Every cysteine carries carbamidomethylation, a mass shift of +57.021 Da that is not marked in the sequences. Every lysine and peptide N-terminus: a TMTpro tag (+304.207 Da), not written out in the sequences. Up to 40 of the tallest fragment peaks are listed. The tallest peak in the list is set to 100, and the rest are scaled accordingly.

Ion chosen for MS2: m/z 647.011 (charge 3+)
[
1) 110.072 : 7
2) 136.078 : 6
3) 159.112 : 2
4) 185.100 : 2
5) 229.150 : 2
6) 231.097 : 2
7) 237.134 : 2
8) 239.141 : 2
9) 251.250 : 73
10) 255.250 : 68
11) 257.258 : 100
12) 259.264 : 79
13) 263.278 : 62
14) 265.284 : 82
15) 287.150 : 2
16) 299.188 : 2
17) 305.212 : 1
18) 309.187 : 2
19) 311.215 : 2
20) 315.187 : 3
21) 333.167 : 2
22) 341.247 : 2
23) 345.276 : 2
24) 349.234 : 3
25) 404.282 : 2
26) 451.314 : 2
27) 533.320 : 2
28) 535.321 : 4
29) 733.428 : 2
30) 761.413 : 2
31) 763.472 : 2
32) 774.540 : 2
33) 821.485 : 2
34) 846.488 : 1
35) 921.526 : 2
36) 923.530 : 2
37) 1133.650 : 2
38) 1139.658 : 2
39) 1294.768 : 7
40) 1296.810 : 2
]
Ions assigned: 110.072 H immonium | 305.212 cleaved tag | 404.282 b1 | 535.321 b2 | 761.413 b4 | 921.526 y9
Proposed sequence: VMPEPCTGPAHGLLR (90%)
PTMs: only the fixed ones
Monoisotopic mass: 1938.0140 Da
Backbone bonds with an ion: 4 of 14
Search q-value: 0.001
Neutral mass: 1938.011 Da

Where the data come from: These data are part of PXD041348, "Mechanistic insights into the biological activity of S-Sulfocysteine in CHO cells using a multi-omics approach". The biological material was derived from Cricetulus griseus. Digestion of the proteins employed trypsin. The experiment used timsTOF Pro as its mass spectrometer.